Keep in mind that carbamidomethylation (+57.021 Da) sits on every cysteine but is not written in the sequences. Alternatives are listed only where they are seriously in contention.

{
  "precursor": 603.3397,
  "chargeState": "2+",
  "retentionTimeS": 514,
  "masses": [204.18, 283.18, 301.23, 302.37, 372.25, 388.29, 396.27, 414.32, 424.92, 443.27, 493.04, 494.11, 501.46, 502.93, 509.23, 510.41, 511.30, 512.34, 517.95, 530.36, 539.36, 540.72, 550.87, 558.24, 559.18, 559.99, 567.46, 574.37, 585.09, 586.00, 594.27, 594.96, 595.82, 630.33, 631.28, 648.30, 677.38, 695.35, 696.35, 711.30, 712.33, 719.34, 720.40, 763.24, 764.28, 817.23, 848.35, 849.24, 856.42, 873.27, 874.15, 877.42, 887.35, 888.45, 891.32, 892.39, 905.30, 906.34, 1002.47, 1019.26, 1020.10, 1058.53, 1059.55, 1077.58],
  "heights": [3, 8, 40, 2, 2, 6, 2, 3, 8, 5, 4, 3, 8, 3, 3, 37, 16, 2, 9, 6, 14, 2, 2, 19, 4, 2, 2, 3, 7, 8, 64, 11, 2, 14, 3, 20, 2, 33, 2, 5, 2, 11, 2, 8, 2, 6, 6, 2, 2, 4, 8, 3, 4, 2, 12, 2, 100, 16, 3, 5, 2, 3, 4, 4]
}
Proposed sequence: SVKQDHPLPGK
Assignment confidence: high
Mods: none; Chemical formula: C53H88N16O16; Error: +7.0 ppm; Measured neutral mass: 1204.665 Da
Peak annotations: 204.18 y2, 283.18 y3-H2O, 301.23 y3, 414.32 y4, 443.27 b4, 501.46 y9-H2O++, 510.41 y9++, 558.24 b5, 559.18 b5 iso1, 594.27 p-H2O++, 630.33 y6-H2O, 648.30 y6, 677.38 b6-H2O, 695.35 b6, 696.35 b6 iso1, 763.24 y7, 764.28 y7 iso1, 873.27 y8-H2O, 877.42 a8, 887.35 b8-H2O, 891.32 y8, 892.39 y8 iso1, 905.30 b8, 906.34 b8 iso1, 1059.55 b10

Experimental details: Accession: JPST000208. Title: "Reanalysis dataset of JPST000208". Organism: Homo sapiens. Sample details: material: cultured cells; health: colorectal cancer; mixed cell lines: SW480 (non-metastatic) and SW620 (metastatic). Protease used: trypsin. Recorded on LTQ Orbitrap Velos. Fragment tolerance: 0.5 m/z.